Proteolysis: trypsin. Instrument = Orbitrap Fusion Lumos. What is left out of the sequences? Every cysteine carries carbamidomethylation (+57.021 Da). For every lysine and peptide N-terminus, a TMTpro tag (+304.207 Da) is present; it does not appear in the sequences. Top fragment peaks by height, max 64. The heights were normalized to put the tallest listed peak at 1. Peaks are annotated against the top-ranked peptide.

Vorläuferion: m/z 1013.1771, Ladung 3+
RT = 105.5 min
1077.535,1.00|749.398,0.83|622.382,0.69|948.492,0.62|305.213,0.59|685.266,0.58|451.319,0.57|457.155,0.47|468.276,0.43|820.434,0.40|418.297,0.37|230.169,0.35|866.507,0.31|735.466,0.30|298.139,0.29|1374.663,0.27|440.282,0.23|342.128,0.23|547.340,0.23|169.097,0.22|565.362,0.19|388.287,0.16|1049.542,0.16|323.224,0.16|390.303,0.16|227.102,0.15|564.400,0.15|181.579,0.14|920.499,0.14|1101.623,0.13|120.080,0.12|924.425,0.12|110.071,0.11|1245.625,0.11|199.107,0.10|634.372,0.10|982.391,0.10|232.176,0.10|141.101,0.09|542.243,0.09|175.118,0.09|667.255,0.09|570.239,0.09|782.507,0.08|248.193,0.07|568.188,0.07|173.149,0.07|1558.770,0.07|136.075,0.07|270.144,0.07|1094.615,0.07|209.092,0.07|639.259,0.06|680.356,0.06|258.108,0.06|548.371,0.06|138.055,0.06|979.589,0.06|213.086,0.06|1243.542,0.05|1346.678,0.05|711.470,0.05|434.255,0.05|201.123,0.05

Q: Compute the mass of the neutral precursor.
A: 3036.509 Da = 3 × (m/z − 1.00728).

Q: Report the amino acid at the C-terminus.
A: Lysine [K].

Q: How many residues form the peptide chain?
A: 22 residues.

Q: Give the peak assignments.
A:
1077.54 b7
749.40 b4
622.38 y3
948.49 b6
305.21 cleaved tag
685.27 int PEDDLD
451.32 y1
457.16 int PEDD
820.43 b5
418.30 b1
866.51 y5
735.47 y4
298.14 int EPA
1374.66 b10
342.13 int PED
547.34 b2
169.10 int PA
565.36 y2
1049.54 a7
390.30 a1
227.10 int EP
920.50 a6
1245.63 b9
199.11 int EP-CO
634.37 b3
141.10 int PA-CO
570.24 int PEDDL
1094.62 y7
209.09 int EP-H2O
639.26 int PAEPED
258.11 int QE
979.59 y6
1346.68 a10

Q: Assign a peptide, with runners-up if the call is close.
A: IESDAQEPAEPEDDLDIMLGNK
How sure: secure
Next best: none close